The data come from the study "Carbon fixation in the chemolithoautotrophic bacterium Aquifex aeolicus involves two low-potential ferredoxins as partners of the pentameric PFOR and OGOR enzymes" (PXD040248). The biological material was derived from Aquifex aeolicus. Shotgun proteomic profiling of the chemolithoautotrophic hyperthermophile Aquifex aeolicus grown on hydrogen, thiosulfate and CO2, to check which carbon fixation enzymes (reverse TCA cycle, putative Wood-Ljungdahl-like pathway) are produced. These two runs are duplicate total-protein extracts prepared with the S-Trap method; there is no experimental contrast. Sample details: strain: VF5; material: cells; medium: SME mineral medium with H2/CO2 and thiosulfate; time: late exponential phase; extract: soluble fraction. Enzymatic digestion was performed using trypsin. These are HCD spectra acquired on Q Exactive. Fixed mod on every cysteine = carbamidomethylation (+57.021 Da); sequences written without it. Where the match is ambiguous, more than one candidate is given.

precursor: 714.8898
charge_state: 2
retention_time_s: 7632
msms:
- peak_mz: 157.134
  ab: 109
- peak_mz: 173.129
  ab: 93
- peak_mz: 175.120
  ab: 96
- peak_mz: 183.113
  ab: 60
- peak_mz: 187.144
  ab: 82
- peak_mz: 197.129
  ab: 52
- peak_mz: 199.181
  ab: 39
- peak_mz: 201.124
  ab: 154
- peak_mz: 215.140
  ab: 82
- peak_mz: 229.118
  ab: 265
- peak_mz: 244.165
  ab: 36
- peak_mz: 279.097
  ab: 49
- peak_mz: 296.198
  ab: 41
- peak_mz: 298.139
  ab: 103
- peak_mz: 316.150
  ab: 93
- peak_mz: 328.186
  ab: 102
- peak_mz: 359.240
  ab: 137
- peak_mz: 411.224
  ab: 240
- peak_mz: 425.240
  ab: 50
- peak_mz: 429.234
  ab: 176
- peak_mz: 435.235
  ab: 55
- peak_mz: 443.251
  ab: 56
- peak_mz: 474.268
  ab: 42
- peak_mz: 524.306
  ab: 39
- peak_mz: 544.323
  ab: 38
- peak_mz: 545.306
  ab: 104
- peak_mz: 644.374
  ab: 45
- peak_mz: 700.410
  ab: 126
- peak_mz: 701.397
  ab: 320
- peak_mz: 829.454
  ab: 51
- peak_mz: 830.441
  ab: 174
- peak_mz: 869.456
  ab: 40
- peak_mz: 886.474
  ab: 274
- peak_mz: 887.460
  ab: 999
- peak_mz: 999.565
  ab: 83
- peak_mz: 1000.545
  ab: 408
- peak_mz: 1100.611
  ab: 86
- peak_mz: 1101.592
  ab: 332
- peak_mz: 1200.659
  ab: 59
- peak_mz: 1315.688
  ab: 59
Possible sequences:
  IDVTLGEGVAN(deam)ALR, 80%
  IDVTLGEGVAN(deam)AIR, 15%
Measured neutral mass: 1427.765 Da
Interpreted peaks (first sequence):
y1: 175.120
internal TL-CO: 187.144
internal TL-H2O: 197.129
a2: 201.124
internal TL: 215.140
b2: 229.118
internal DVT-H2O: 298.139
internal DVT: 316.150
b3: 328.186
y3: 359.240
b4-H2O: 411.224
b4: 429.234
y4: 474.268
b5-H2O: 524.306
y5: 545.306
y6: 644.374
y7: 701.397
y8: 830.441
y9-H2O: 869.456
y9: 887.460
y10: 1000.545
y11: 1101.592
y12: 1200.659
y13: 1315.688